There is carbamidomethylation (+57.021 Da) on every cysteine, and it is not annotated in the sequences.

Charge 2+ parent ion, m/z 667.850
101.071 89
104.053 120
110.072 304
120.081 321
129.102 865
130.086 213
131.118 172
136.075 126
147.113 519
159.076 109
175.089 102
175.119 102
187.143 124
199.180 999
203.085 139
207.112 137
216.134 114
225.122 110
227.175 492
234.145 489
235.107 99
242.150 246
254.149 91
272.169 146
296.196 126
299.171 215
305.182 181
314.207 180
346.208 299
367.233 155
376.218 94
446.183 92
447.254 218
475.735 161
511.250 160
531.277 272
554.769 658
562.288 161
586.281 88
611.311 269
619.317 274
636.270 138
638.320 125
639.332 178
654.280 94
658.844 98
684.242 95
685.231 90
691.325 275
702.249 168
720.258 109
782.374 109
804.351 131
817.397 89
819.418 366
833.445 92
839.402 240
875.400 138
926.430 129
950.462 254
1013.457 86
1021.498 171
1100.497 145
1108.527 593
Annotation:
- y1, 147.113
- y2, 234.145
- y3, 305.182
- y4, 376.218
- y5, 447.254
- y6, 562.288
- y7, 691.325
- y8, 819.418
- y9, 950.462
- y9++, 475.735
- y10, 1021.498
- y10++, 511.250
- y11, 1108.527
- y11++, 554.769
- y12++, 611.311
- b2, 227.175
- b3, 314.207
- y1-H2O, 129.102
- y1-NH3, 130.086
- y2-H2O, 216.134
- b3-H2O, 296.196
- b4-H2O, 367.233
- b12-NH3++, 586.281
- a2, 199.180
- parent-H2O++, 658.844
- internal SA, 159.076
- internal AM-CO, 175.089
- internal AM, 203.085
- imm. M, 104.053
Proposed peptide: LLSAMKEDAAASK [almost certain, 99%]
Formula: C56H99N15O20S; Monoisotopic mass: 1333.6912 Da; Share of listed intensity explained: 61%; Protein match: Kinectin (Ktn1, Q61595); Location: 343-355; Neutral mass: 1333.685 Da

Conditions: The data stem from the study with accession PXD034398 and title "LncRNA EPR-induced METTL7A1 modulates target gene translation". The sample originates from Mus musculus. The study examines how the lncRNA EPR induces Mettl7a1 in mouse mammary gland cells and what METTL7A1 does in the cytoplasm. Mass spectrometry identified proteins co-purifying with FLAG-tagged METTL7A1 in NMuMG cells compared with mock cells, pointing to translation initiation factors and RNA-binding proteins. The digestion used trypsin. The mass spectrometer was Q Exactive.